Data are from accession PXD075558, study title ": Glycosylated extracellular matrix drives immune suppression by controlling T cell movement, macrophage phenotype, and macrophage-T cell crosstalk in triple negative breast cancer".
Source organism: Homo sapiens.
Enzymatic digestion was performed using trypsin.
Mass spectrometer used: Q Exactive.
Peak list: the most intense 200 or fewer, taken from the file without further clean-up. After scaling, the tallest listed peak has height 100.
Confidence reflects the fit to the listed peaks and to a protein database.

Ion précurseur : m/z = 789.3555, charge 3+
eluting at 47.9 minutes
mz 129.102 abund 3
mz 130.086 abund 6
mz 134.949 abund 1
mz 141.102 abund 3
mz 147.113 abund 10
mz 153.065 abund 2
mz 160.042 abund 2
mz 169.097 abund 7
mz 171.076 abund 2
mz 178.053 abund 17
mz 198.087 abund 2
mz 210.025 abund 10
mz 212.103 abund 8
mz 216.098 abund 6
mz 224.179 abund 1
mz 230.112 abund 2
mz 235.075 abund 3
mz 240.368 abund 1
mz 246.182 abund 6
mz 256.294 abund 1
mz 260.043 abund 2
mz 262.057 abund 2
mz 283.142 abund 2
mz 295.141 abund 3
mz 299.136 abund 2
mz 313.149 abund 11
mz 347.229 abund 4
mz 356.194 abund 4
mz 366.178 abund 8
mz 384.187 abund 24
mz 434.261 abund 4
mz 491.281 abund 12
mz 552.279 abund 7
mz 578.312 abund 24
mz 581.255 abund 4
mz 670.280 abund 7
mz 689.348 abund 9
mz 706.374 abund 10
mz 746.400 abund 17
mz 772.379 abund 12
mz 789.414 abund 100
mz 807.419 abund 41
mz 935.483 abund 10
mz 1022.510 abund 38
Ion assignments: 147.113 is y1, 246.182 is y2, 347.229 is y3, 434.261 is y4, 491.281 is y5, 578.312 is y6, 706.374 is y7, 807.419 is y8, 935.483 is y9, 1022.510 is y10, 169.097 is b2, 283.142 is b3, 384.187 is b4, 552.279 is b6, 129.102 is y1-H2O, 130.086 is y1-NH3, 689.348 is y7-NH3, 366.178 is b4-H2O, 141.102 is a2, 356.194 is a4, 198.087 is internal NT-H2O, 212.103 is internal PN, 216.098 is internal NT, 230.112 is internal QT, 235.075 is internal SM(ox), 295.141 is internal PNT-H2O, 313.149 is internal PNT
Assignment: APNTPASGANGDGSM(ox)SQTQSGSTVK
Certainty: 0.99
Other contenders: none
Matched intensity: 59% | Protein: Protease 1 (P15636) | Position in protein: 287-311 | Observed mass: 2365.045 Da | Order not shown by the fragments: A1-P2, P5-A6, S7-M15